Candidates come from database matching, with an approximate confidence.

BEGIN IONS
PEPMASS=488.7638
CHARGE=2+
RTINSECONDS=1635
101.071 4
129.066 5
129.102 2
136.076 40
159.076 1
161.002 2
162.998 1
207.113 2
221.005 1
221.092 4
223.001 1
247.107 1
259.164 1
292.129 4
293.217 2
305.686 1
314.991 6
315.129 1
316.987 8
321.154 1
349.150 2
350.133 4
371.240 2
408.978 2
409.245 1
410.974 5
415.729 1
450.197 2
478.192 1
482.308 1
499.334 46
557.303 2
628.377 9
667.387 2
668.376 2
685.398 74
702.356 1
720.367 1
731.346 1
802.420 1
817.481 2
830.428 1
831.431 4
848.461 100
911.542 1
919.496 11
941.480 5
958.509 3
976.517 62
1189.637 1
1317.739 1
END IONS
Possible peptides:
#1 GAYGEPRVK - 99%
Mods: none
Chemical formula: C43H69N13O13
Precursor error: -0.7 ppm
Protein's organism: Homo sapiens
Observed mass: 975.513 Da
Fragment matches: 848.461 (y7); 685.398 (y6); 976.517 (prec); 499.334 (y4); 136.076 (imm(Y)); 919.496 (y8); 628.377 (y5); 129.066 (b2); 101.071 (a2); 221.092 (internal YG); 350.133 (internal YGE); 292.129 (b3); 831.431 (y7-NH3); 349.150 (b4); 450.197 (a5); 667.387 (y6-H2O); 668.376 (y6-NH3); 129.102 (y1-H2O); 478.192 (b5); 731.346 (b7); 482.308 (y4-NH3); 321.154 (a4); 415.729 (y7-H2O++); 305.686 (y5-H2O++)

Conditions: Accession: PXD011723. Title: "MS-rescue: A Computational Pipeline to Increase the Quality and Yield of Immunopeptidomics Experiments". Sample from Homo sapiens. Recorded for this sample: strain: Jurkat; material: cells; health: T-cell acute lymphoblastic leukemia; treatment: lysis with sodium deoxycholate; dose: 0.25% (w/v); extract: HLA class I immunoprecipitation (W6/32); fraction: pooled even fractions. Take into account that no protease digestion was applied to these peptides. For these measurements the instrument was Orbitrap Fusion Lumos.